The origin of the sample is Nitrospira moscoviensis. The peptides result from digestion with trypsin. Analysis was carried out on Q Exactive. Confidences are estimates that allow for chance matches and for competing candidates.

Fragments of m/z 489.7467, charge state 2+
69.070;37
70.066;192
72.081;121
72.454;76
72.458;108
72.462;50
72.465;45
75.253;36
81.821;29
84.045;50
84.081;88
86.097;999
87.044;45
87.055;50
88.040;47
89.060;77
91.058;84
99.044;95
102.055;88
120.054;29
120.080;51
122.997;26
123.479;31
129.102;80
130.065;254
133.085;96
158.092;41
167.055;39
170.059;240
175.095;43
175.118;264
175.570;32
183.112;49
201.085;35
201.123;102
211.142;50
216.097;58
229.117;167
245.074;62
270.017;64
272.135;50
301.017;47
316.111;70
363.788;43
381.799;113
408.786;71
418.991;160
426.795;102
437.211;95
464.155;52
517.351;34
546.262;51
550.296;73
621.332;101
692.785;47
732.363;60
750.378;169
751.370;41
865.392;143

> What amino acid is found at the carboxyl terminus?
The residue is arginine (R).

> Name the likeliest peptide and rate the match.
IDEALFDR
Probability: 99%
Alternatives: none close

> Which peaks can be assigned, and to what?
  175.12 y1
  437.21 y3
  550.30 y4
  621.33 y5
  750.38 y6
  865.39 y7
  229.12 b2
  158.09 y1-17
  272.14 y2-18
  732.36 y6-18
  201.12 a2
  201.09 EA internal
  245.07 DE internal
  316.11 DEA internal
  84.05 imm(E-18)
  86.10 imm(L/I)
  88.04 imm(D)
  102.06 imm(E)
  120.08 imm(F)

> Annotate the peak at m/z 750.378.
The peak at m/z 750.378 is the ion y6, which here means the last 6 residues (EALFDR), charge 1+.

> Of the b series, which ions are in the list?
b2.

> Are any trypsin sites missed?
No site was missed.